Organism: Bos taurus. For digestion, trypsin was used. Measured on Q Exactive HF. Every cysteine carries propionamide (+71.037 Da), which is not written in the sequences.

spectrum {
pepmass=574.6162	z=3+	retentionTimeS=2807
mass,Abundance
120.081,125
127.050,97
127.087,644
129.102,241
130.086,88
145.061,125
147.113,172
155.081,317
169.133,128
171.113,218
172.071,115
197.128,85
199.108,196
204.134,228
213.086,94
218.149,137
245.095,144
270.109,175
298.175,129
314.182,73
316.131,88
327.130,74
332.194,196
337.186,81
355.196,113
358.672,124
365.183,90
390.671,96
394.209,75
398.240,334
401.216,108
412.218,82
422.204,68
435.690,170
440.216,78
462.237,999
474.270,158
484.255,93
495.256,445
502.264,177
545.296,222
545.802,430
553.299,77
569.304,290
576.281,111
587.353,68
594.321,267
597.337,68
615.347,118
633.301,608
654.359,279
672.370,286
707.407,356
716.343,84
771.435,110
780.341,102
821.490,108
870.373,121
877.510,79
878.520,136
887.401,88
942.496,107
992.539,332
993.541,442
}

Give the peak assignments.
147.113 y1; 218.149 y2; 365.183 y3; 462.237 y4; 576.281 y5; 633.301 y6; 780.341 y7; 390.671 y7++; 199.108 b2; 298.175 b3; 355.196 b4; 502.264 b5; 615.347 b6; 672.370 b7; 771.435 b8; 942.496 b10; 129.102 y1-H2O; 130.086 y1-NH3; 398.240 y4-CH4SO; 569.304 y6-CH4SO; 358.672 y7-CH4SO++; 887.401 y9-CH4SO; 337.186 b4-H2O; 484.255 b5-H2O; 597.337 b6-H2O; 654.359 b7-H2O; 171.113 a2; 474.270 a5; 587.353 a6; 316.131 int(PM(ox)A); 401.216 int(PVGF); 120.081 immonium F

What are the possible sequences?
#1 TPVGFIGVGNM(ox)GNPM(ox)AK, 0.99

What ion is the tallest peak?
The ion y4 gives the peak at m/z 462.237; it corresponds to the last 4 residues (PMAK), charge 1+.

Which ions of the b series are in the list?
b2, b3, b4, b5, b6, b7, b8 and b10.

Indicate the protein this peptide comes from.
3-hydroxyisobutyrate dehydrogenase, mitochondrial (HIBADH, Q2HJD7), residues 40 to 56.

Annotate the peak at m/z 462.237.
m/z 462.237 is identified as y4, representing the last 4 residues (PMAK), charge 1+.